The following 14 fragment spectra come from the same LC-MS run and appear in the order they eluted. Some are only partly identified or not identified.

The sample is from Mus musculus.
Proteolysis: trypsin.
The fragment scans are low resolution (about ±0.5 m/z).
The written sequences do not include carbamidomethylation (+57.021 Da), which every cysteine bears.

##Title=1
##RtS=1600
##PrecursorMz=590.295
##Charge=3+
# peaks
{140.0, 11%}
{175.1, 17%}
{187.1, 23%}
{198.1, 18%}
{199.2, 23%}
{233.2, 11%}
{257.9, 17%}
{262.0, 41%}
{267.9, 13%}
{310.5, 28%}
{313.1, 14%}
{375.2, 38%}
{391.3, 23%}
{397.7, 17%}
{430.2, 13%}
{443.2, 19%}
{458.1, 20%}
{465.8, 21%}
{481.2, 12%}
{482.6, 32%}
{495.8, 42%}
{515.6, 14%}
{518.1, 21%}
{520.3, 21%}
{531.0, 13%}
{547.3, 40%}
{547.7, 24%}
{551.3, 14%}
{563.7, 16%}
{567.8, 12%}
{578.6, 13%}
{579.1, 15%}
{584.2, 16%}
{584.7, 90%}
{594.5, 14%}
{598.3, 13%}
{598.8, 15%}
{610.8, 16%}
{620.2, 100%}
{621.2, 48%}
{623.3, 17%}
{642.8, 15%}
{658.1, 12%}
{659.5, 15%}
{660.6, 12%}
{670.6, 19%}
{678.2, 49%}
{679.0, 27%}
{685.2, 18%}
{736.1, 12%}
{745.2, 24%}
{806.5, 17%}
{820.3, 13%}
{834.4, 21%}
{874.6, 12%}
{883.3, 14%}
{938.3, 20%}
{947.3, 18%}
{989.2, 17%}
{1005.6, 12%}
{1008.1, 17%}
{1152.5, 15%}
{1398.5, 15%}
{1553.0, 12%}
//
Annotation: none
Top hit: not identified

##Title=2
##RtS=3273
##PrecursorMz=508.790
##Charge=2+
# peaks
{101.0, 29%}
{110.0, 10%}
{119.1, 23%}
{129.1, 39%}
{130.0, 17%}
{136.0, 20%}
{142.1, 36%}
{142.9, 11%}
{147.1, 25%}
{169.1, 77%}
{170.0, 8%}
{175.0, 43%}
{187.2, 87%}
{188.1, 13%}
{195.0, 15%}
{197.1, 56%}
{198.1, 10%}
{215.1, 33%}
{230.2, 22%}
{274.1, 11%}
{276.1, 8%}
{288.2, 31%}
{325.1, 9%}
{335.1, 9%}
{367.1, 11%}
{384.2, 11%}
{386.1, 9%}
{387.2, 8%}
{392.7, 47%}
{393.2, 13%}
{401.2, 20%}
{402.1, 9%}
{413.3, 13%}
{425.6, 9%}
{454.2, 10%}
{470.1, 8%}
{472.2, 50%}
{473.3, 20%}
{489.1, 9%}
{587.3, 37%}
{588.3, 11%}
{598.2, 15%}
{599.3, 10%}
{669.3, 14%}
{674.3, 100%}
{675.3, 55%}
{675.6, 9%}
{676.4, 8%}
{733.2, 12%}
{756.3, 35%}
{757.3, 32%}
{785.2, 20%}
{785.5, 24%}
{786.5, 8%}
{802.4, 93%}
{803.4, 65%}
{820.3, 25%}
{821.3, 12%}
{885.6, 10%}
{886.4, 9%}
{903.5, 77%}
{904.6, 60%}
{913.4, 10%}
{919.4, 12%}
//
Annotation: none
Top hit: not identified

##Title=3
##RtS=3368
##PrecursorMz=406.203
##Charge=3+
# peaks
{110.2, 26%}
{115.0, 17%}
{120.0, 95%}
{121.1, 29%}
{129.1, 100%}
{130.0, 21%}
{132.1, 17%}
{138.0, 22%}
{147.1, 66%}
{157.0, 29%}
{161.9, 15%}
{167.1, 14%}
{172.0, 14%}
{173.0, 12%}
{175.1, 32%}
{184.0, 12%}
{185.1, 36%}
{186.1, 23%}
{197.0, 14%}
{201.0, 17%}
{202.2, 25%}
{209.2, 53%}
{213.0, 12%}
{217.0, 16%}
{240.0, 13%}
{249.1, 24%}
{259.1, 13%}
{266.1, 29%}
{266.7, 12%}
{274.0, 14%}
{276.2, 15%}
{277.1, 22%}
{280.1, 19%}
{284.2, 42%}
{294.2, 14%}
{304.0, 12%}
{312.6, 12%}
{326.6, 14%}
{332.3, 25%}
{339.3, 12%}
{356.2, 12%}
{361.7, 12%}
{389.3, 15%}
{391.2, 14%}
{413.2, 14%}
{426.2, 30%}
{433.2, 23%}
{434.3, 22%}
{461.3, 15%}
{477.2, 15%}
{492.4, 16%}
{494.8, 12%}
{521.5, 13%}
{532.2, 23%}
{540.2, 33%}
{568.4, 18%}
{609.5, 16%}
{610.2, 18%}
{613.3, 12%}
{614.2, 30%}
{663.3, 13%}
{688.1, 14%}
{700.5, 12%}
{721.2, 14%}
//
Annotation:
147.1  y1 +K
284.2  y2 +H
426.2  y4 +AA
610.2  y6 +AL
202.2  b2 +SN
129.1  y1-18
184.0  b2-18
185.1  b2-17
110.2  Imm-H
120.0  Imm-F
Top hit: SNFEEALAAHK
Probability: 90%
Modified residues: none
Share of listed intensity explained: 32%
Bond coverage: 5 of 10

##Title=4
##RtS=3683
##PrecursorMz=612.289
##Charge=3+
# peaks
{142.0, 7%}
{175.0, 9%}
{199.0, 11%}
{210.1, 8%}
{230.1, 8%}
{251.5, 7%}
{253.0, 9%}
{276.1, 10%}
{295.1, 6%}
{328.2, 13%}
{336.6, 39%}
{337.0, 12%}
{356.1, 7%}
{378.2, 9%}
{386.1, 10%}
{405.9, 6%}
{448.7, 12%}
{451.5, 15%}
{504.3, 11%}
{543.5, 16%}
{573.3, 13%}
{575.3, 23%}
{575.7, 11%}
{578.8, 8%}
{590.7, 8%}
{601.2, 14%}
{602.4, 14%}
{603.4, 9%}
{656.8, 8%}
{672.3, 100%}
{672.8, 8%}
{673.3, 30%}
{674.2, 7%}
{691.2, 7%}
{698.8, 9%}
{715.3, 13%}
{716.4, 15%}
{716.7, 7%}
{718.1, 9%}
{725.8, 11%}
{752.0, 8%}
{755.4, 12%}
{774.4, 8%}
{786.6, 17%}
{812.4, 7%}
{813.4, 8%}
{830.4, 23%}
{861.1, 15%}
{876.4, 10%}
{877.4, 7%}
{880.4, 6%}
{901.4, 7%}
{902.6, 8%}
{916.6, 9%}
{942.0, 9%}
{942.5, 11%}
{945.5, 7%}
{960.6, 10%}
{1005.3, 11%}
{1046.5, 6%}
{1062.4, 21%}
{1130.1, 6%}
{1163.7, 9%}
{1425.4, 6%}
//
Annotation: none
Top hit: no reliable match

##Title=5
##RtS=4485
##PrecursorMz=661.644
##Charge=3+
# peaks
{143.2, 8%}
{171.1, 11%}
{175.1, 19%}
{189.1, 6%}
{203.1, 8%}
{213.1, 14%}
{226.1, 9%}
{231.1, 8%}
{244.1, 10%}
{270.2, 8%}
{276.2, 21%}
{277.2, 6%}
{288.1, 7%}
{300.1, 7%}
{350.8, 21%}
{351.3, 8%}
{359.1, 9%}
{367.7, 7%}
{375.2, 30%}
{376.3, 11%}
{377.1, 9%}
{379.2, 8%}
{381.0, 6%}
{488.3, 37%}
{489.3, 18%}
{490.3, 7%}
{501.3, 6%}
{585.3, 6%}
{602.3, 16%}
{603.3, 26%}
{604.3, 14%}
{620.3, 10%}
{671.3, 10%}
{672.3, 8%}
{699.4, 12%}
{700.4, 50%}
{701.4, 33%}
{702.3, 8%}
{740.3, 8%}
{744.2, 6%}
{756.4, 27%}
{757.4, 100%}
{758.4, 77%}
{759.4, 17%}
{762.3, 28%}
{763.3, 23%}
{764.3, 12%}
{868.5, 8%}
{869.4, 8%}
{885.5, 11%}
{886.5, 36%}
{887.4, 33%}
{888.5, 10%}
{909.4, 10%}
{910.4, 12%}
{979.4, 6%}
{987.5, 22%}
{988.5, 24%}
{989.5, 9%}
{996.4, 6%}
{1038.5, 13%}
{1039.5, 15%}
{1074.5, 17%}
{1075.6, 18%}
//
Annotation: none
Top hit: no reliable match

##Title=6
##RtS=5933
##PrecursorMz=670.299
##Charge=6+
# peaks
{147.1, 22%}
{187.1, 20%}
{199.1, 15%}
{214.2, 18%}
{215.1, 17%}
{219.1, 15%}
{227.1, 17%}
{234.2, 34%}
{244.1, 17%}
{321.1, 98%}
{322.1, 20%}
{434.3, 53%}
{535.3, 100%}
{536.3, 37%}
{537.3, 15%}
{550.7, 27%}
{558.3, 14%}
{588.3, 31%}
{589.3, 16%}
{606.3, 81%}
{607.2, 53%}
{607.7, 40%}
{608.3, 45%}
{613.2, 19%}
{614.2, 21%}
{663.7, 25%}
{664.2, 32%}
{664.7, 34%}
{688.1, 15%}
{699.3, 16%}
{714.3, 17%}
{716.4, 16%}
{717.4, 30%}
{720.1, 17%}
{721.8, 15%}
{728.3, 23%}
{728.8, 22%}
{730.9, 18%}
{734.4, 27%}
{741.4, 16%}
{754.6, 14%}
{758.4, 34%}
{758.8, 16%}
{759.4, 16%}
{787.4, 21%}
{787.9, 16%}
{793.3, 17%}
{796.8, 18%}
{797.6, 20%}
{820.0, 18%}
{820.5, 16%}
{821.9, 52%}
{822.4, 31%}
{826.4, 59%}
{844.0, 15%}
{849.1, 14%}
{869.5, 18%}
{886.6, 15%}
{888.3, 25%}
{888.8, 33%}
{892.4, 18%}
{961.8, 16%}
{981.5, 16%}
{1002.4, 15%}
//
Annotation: none
Top hit: unassigned

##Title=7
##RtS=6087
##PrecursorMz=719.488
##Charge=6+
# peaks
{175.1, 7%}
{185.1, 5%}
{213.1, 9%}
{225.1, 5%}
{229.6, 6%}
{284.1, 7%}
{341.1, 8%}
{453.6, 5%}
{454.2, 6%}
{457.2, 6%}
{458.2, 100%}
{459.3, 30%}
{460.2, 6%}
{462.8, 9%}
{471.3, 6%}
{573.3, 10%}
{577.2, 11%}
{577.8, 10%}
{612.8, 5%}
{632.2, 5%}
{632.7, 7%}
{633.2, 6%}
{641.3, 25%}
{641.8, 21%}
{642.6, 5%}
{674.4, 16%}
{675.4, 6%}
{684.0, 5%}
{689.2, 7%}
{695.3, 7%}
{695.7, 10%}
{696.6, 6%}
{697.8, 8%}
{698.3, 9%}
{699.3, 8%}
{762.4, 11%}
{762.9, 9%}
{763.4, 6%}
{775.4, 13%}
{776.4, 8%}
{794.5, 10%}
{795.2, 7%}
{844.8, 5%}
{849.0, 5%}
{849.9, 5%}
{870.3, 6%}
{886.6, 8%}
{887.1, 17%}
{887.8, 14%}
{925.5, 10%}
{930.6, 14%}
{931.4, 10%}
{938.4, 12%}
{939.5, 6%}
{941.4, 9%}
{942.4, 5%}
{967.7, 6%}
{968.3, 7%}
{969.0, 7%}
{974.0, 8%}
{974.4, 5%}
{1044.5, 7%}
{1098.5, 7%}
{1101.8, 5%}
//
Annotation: none
Top hit: no reliable match

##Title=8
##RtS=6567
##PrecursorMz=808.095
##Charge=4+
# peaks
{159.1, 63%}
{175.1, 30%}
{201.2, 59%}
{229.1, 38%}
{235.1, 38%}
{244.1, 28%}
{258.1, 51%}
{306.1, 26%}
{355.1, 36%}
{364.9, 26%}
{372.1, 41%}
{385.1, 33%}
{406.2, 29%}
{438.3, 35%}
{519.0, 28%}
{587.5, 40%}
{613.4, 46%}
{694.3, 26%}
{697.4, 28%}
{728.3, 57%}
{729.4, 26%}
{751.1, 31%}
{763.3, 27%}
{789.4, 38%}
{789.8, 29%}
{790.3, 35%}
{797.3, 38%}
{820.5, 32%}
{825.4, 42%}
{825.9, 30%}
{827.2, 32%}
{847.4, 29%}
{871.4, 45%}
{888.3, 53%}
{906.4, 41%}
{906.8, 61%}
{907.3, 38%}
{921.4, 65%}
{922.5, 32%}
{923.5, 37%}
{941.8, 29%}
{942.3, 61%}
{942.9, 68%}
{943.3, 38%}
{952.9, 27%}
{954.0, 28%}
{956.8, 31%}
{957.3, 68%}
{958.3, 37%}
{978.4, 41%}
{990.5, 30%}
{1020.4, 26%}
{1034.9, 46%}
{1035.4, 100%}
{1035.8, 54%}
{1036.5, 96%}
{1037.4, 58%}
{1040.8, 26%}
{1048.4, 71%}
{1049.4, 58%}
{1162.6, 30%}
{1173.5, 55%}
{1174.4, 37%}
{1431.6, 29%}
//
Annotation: none
Top hit: none found

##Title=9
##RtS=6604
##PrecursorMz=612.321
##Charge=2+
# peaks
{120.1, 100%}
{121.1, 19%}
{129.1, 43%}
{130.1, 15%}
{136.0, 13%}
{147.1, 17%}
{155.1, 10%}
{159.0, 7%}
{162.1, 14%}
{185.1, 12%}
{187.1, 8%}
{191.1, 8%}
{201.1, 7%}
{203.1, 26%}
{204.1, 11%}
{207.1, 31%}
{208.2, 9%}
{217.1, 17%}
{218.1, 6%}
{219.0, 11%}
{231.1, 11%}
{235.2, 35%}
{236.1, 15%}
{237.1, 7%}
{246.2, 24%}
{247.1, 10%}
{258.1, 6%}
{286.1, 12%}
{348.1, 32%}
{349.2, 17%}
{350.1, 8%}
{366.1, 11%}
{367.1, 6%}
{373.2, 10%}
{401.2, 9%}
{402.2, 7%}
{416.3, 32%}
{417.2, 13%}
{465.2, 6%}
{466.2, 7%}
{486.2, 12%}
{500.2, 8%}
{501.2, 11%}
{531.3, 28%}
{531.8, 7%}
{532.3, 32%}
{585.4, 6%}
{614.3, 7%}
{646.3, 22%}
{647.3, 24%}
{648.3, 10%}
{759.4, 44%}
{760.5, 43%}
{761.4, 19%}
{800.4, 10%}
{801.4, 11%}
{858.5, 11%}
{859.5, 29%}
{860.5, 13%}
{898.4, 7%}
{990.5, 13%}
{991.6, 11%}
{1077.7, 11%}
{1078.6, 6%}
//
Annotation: none
Top hit: unknown

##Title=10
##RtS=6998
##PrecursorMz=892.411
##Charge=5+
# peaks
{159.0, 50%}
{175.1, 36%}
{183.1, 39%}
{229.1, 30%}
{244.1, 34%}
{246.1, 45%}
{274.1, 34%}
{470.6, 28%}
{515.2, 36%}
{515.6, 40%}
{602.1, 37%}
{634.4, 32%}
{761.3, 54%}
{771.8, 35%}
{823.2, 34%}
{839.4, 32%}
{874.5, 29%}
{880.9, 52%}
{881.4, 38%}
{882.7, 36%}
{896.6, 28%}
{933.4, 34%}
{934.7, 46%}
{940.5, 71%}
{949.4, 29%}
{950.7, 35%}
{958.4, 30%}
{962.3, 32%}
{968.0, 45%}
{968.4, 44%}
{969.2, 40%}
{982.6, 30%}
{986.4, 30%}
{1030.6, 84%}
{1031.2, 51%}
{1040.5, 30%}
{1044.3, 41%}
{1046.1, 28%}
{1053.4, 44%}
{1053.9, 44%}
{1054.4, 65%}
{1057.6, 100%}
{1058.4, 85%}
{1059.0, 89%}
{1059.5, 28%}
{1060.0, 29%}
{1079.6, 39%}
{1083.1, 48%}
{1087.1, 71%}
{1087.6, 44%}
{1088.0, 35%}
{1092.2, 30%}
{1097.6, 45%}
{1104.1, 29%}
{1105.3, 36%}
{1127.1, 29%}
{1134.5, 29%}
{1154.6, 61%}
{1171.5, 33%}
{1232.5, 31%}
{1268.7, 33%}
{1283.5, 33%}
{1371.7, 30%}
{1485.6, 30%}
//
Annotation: none
Top hit: unknown

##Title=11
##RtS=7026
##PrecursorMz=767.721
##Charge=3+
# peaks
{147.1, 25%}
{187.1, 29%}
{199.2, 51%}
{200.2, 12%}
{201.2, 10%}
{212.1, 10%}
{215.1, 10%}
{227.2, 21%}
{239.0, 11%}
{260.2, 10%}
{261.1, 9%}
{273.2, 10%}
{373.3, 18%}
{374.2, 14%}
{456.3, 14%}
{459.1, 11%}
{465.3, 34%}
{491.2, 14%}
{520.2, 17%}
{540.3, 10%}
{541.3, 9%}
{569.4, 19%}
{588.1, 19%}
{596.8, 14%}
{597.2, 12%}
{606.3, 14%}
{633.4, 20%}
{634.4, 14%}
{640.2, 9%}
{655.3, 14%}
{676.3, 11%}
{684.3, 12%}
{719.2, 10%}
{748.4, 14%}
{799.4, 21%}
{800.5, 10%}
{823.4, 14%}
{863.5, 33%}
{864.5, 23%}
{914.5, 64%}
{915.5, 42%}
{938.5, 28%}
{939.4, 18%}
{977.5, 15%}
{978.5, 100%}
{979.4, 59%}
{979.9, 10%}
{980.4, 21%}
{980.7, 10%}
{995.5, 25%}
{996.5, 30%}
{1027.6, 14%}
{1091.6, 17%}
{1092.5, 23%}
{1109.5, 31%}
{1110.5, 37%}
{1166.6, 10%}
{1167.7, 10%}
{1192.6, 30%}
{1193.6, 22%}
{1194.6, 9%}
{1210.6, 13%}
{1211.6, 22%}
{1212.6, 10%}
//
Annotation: none
Top hit: unidentified

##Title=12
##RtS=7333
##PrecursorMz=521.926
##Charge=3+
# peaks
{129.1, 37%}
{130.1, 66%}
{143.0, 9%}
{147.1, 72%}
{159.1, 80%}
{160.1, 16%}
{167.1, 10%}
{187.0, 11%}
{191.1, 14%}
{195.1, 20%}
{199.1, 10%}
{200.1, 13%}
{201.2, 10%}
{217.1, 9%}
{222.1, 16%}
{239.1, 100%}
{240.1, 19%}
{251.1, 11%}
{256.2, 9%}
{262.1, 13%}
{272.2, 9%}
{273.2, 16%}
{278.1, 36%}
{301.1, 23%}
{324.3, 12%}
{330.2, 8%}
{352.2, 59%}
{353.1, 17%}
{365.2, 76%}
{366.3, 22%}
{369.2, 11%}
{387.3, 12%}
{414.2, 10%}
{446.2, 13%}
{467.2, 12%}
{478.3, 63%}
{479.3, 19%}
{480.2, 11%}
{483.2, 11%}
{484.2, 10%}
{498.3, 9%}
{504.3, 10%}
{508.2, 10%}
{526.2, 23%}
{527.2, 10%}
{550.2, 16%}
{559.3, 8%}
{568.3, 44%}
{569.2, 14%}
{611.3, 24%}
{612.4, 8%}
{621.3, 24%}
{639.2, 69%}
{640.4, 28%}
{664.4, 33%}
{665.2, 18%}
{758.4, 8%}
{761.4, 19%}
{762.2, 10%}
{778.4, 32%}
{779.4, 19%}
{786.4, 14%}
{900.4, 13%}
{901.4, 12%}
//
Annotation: none
Top hit: no reliable match

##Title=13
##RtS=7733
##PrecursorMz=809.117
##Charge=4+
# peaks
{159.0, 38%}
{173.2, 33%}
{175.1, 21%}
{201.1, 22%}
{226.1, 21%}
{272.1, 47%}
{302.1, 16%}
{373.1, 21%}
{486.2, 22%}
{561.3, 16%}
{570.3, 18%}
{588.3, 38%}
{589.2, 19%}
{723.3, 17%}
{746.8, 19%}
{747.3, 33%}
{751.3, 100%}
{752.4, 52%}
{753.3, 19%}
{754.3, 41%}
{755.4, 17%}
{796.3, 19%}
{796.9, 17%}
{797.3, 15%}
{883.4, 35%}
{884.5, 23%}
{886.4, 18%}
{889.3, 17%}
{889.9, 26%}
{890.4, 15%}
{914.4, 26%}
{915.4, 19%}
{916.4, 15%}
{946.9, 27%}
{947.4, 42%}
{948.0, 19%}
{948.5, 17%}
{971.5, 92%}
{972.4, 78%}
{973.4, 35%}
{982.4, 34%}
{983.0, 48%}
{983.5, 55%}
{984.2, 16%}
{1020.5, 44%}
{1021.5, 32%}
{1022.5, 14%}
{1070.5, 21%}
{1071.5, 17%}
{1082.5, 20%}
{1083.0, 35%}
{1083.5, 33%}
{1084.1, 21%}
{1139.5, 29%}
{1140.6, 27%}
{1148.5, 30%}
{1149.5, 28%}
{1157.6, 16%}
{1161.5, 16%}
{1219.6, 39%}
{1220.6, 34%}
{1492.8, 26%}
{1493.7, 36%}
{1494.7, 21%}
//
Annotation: none
Top hit: no reliable match

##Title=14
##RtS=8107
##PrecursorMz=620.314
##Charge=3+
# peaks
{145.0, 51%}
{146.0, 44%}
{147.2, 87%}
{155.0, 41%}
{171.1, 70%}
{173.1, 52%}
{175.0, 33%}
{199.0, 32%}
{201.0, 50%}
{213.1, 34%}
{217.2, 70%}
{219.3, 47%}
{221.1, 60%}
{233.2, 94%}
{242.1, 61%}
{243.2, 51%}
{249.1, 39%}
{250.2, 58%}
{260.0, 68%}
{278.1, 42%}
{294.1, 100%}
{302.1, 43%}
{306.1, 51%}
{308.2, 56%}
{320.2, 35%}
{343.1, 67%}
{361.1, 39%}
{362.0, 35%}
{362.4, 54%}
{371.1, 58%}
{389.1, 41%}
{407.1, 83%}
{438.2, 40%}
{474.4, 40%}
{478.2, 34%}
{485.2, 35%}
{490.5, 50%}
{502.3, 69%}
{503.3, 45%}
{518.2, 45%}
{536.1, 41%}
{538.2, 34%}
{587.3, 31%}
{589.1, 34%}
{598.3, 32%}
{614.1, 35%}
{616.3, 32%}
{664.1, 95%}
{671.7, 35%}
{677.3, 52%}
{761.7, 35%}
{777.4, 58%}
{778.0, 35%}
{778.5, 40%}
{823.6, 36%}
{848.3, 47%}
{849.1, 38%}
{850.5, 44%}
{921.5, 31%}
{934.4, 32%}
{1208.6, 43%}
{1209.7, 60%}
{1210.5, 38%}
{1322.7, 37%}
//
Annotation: none
Top hit: none found